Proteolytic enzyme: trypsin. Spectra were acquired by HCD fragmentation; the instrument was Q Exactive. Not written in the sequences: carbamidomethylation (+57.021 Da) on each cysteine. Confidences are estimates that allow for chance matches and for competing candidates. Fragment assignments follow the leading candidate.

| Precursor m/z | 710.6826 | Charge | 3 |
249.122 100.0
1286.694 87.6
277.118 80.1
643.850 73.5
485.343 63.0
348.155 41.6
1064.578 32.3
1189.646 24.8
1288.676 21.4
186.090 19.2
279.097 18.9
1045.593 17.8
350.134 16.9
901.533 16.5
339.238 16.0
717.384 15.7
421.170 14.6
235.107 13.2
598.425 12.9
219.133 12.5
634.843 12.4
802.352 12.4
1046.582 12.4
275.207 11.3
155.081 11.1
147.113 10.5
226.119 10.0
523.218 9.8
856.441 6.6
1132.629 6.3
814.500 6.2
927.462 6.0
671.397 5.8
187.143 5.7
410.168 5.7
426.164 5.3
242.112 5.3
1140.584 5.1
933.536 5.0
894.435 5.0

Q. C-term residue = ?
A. Lysine, symbol K.

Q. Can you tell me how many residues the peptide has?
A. Length: 20 residues.

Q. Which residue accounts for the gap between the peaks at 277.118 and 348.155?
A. The gap amounts to 71.037; the matching residue is alanine (A) at residue mass 71.037.

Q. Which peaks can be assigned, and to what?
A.
- y1+, 147.113
- PG internal, 155.081
- AY internal, 235.107
- PGS internal, 242.112
- a2+, 249.122
- y2+, 275.207
- b2+, 277.118
- YD internal, 279.097
- PLK internal, 339.238
- b3+, 348.155
- AYD internal, 350.134
- AAYD internal, 421.170
- YDF internal, 426.164
- y4+, 485.343
- YDFP internal, 523.218
- y5+, 598.425
- y13-H2O++, 634.843
- y13++, 643.850
- y14++, 717.384
- y7+, 814.500
- y8+, 901.533
- y18++, 927.462
- y10+, 1045.593
- y11+, 1132.629
- y12+, 1189.646
- y13+, 1286.694

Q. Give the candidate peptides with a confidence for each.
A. FEAAYDFPGSGSSSELPLKK
Estimated confidence: firm